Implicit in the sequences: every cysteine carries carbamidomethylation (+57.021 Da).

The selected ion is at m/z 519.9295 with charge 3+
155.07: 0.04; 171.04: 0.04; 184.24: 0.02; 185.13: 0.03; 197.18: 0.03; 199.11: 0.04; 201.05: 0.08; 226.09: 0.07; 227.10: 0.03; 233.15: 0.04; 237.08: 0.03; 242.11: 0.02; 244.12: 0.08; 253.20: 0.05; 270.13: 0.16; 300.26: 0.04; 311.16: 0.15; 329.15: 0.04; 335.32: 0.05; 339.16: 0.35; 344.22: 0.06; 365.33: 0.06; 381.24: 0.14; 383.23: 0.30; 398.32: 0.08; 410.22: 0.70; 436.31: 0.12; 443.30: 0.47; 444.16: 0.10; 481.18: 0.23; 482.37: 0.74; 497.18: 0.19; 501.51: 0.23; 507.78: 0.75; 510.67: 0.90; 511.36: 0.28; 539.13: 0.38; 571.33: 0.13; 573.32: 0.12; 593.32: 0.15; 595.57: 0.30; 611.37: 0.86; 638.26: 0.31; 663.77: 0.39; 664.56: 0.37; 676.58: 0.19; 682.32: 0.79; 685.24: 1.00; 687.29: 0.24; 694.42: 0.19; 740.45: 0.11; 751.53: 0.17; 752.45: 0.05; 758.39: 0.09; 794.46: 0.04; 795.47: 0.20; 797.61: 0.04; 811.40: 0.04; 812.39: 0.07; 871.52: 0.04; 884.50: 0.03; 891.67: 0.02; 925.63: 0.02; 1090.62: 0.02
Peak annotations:
  511.36 b6-H2O
  687.29 y6
  694.42 y13++
  381.24 y3-H2O
  571.33 b12-H2O++
  573.32 y5
  436.31 b9++
  740.45 b8-H2O
  758.39 b8
  344.22 y6++
  300.26 y2
  871.52 b9
  171.04 b2
  329.15 b7++
  884.50 y8-NH3
  185.13 y1
Proposed sequence: GIGDSVQTLNSSVDR[+10.0083], more likely than not
Observed mass: 1556.767 Da

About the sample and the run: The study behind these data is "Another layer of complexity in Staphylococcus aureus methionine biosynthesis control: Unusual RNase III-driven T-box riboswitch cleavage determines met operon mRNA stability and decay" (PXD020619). This one is from Staphylococcus aureus subsp. aureus str. Newman. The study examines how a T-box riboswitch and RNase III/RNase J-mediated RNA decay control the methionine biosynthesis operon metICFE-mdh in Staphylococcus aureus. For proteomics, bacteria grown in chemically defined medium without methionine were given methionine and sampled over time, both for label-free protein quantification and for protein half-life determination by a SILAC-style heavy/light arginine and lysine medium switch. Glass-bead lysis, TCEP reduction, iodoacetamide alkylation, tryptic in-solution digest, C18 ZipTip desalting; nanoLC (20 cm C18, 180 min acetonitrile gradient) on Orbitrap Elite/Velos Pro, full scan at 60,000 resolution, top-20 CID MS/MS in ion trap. The sample: strain: Newman; material: cells; medium: chemically defined medium without methionine; treatment: methionine addition after methionine deprivation; dose: 10 mM methionine. The sample was digested using trypsin. Fragment m/z values are accurate only to about 0.5.